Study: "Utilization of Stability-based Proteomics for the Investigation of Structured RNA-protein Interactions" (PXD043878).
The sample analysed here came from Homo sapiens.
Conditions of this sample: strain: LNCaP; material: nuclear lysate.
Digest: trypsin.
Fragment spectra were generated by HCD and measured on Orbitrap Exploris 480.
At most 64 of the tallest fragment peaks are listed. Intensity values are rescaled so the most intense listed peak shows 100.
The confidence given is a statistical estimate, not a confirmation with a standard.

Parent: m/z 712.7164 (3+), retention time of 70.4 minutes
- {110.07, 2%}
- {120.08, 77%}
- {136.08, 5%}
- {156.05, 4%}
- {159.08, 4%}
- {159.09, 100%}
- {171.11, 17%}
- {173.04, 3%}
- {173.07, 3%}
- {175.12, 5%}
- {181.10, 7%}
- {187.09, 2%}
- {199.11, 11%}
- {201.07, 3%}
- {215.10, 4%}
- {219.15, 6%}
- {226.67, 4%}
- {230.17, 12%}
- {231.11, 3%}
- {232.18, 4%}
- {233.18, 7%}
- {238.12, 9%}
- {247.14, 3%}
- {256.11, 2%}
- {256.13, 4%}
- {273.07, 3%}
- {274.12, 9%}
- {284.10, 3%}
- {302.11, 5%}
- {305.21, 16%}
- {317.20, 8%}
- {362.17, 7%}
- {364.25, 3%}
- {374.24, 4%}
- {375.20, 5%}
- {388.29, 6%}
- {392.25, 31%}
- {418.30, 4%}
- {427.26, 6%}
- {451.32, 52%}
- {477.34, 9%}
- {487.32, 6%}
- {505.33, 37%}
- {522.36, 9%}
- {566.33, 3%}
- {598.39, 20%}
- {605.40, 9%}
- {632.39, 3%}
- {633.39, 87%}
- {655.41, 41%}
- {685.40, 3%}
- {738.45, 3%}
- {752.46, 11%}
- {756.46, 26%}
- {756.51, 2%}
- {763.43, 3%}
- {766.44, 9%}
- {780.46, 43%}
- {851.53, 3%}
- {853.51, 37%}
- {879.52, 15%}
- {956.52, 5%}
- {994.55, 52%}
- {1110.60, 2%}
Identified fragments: 120.08: immonium F | 159.08: int. TG | 159.09: immonium W | 171.11: int. PT-CO | 173.07: int. CP-CO | 181.10: int. PT-H2O | 199.11: int. PT | 201.07: int. CP | 215.10: int. VD | 219.15: int. FV-CO | 238.12: int. PTG-H2O | 247.14: int. FV | 256.13: int. PTG | 274.12: int. DW-CO | 302.11: int. DW | 305.21: cleaved tag | 362.17: int. FVD | 364.25: a1 | 375.20: int. QFV | 392.25: b1 | 427.26: y5^2 | 451.32: y1 | 477.34: a2 | 487.32: b2-H2O | 505.33: b2 | 598.39: y2 | 605.40: a3 | 633.39: b3 | 655.41: y3 | 738.45: y4-H2O | 752.46: a4 | 756.46: y4 | 763.43: b4-NH3 | 780.46: b4 | 851.53: a5 | 853.51: y5 | 879.52: b5 | 956.52: y6 | 994.55: b6
Proposed sequence: (tmtpro)-SIQFVDWCPTGFK(tmtpro), 0.99
Modifications: a TMTpro tag on the N-terminus and a TMTpro tag on K13; Monoisotopic mass: 2135.1371 Da; Neutral mass: 2135.127 Da